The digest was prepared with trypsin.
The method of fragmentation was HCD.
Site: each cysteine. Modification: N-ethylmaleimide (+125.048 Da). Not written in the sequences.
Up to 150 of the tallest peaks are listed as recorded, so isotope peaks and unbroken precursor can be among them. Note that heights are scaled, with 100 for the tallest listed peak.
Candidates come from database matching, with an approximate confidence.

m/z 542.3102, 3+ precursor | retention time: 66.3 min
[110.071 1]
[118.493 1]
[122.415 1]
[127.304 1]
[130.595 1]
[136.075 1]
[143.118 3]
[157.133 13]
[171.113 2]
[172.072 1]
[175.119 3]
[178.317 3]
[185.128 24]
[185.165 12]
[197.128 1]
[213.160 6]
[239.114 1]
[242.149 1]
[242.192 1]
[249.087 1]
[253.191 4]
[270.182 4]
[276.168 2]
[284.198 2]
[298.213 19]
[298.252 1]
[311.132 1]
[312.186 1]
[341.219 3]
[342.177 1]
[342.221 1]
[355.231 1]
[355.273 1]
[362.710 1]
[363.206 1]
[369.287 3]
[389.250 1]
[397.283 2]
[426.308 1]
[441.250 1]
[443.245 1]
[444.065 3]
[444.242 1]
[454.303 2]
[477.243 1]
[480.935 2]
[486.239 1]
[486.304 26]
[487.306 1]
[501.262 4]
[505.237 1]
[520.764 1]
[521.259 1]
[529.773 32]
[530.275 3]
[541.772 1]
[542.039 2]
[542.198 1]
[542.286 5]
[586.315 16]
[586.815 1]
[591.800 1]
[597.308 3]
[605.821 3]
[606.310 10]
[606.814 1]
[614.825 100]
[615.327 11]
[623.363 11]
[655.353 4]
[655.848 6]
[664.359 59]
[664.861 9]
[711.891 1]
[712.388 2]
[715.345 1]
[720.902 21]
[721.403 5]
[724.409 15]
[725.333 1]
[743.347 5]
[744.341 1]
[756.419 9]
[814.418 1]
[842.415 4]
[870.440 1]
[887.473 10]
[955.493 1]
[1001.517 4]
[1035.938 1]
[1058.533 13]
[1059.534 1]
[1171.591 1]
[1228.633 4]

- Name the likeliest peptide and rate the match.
  LAIVGLGNYTHPLTR
Estimated confidence: secure, 99%
Other possibilities: none in contention

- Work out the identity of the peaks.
  175.119 is y1, 276.168 is y2, 389.250 is y3, 486.304 is y4, 623.363 is y5, 312.186 is y5++, 724.409 is y6, 362.710 is y6++, 887.473 is y7, 444.242 is y7++, 1001.517 is y8, 501.262 is y8++, 1058.533 is y9, 529.773 is y9++, 586.315 is y10++, 1228.633 is y11, 614.825 is y11++, 664.359 is y12++, 443.245 is y12+++, 720.902 is y13++, 480.935 is y13+++, 756.419 is y14++, 185.128 is b2, 298.213 is b3, 397.283 is b4, 454.303 is b5, 870.440 is y7-NH3, 520.764 is y9-H2O++, 521.259 is y9-NH3++, 605.821 is y11-H2O++, 606.310 is y11-NH3++, 655.353 is y12-H2O++, 655.848 is y12-NH3++, 711.891 is y13-H2O++, 712.388 is y13-NH3++, 157.133 is a2, 369.287 is a4, 426.308 is a5, 143.118 is int. GL-CO, 171.113 is int. GL, 172.072 is int. GN, 185.165 is int. IV-CO, 213.160 is int. IV, 239.114 is int. TH, 270.182 is int. IVG, 284.198 is int. AIV, 341.219 is int. AIVG, 342.177 is int. GLGN, 110.071 is Imm-H, 136.075 is Imm-Y, 342.221 is int. AIVG isotope, 487.306 is y4 isotope, 530.275 is y9++ isotope, 586.815 is y10++ isotope, 606.814 is y11-NH3++ isotope, 615.327 is y11++ isotope, 664.861 is y12++ isotope, 721.403 is y13++ isotope, 1059.534 is y9 isotope